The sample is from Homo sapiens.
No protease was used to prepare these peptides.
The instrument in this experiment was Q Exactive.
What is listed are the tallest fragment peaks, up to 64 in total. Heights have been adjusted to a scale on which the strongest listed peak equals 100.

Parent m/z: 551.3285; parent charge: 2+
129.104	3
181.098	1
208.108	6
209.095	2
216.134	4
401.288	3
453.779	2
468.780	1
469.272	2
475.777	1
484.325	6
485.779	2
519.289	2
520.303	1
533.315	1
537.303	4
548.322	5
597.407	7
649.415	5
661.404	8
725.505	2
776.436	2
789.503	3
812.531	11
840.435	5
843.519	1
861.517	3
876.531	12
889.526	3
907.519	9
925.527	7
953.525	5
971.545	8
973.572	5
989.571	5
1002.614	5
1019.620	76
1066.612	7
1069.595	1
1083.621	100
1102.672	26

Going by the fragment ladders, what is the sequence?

Given a precursor m/z of 551.3285 and a charge of 2+, the neutral mass equals 1100.642 Da.

y series read C-terminus first; origin at water plus a proton (19.018):
y? 401.288: +382.270 = a gap, not read here
y? 548.322: +147.034 = M(+15.99)
y? 661.404: +113.082 = L/I
y? 789.503: +128.099 = K
y? 876.531: +87.028 = S
y? 973.572: +97.041 = P
The whole peptide (MH+) lies 128.08 above the last y ion, matching Q

From these steps alone: QPSKLM[+15.9949][gap 382.270]. L is written for L/I.

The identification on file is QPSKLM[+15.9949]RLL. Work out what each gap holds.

The gap of 382.270 is RLL, calculated 382.269.
Whole peptide: calculated 1100.638 Da, measured 1100.642.

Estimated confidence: 0.99
Annotated peaks: 876.531 is y7, 812.531 is y7-CH4SO, 661.404 is y5, 597.407 is y5-CH4SO, 208.108 is b2-H2O, 484.325 is y4-CH4SO, 973.572 is y8, 548.322 is y4, 840.435 is b7-NH3, 953.525 is b8-NH3, 537.303 is b5-NH3, 789.503 is y6, 401.288 is y3, 485.779 is b8 2+, 725.505 is y6-CH4SO, 209.095 is b2-NH3